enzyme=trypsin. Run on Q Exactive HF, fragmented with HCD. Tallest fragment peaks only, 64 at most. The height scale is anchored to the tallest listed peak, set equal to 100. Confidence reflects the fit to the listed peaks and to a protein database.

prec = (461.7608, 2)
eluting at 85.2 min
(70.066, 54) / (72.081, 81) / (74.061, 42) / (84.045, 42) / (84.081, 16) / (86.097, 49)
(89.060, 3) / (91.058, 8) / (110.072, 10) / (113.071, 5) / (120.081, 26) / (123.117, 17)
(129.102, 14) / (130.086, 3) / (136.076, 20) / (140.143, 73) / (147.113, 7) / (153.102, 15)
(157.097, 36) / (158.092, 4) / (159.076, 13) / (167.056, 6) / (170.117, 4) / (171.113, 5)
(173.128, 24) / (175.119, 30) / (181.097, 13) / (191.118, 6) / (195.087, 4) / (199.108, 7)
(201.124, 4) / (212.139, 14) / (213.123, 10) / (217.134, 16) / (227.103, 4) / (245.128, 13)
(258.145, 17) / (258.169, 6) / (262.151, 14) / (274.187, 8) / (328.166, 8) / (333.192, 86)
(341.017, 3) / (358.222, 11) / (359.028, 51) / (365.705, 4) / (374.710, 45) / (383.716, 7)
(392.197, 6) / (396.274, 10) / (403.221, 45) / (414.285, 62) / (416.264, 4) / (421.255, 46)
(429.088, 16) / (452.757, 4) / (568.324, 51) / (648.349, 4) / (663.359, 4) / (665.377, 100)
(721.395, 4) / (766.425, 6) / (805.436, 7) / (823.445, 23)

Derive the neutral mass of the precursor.
Using (m/z − 1.00728) × 2, the mass is 921.507 Da.

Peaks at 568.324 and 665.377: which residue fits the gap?
A gap of 97.053 fits proline (P), residue mass 97.053.

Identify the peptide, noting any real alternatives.
VGTPFFVR [99%]

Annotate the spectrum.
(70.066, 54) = immonium P / (72.081, 81) = immonium V / (74.061, 42) = immonium T / (84.045, 42) = none / (84.081, 16) = none / (86.097, 49) = none
(89.060, 3) = none / (91.058, 8) = none / (110.072, 10) = none / (113.071, 5) = none / (120.081, 26) = immonium F / (123.117, 17) = none
(129.102, 14) = a2 / (130.086, 3) = none / (136.076, 20) = none / (140.143, 73) = none / (147.113, 7) = none / (153.102, 15) = none
(157.097, 36) = b2 / (158.092, 4) = y1-NH3 / (159.076, 13) = int(GT) / (167.056, 6) = none / (170.117, 4) = none / (171.113, 5) = int(TP-CO)
(173.128, 24) = none / (175.119, 30) = y1 / (181.097, 13) = int(TP-H2O) / (191.118, 6) = none / (195.087, 4) = none / (199.108, 7) = int(TP)
(201.124, 4) = none / (212.139, 14) = none / (213.123, 10) = none / (217.134, 16) = int(PF-CO) / (227.103, 4) = none / (245.128, 13) = int(PF)
(258.145, 17) = b3 / (258.169, 6) = none / (262.151, 14) = none / (274.187, 8) = y2 / (328.166, 8) = none / (333.192, 86) = y5^2
(341.017, 3) = none / (358.222, 11) = none / (359.028, 51) = none / (365.705, 4) = none / (374.710, 45) = y6-H2O^2 / (383.716, 7) = y6^2
(392.197, 6) = int(PFF) / (396.274, 10) = none / (403.221, 45) = y7-H2O^2 / (414.285, 62) = none / (416.264, 4) = none / (421.255, 46) = y3
(429.088, 16) = none / (452.757, 4) = precursor-H2O^2 / (568.324, 51) = y4 / (648.349, 4) = y5-NH3 / (663.359, 4) = none / (665.377, 100) = y5
(721.395, 4) = none / (766.425, 6) = y6 / (805.436, 7) = y7-H2O / (823.445, 23) = y7

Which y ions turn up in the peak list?
y1, y2, y3, y4, y5, y6 and y7.

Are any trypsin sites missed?
No.

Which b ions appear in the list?
b2 and b3.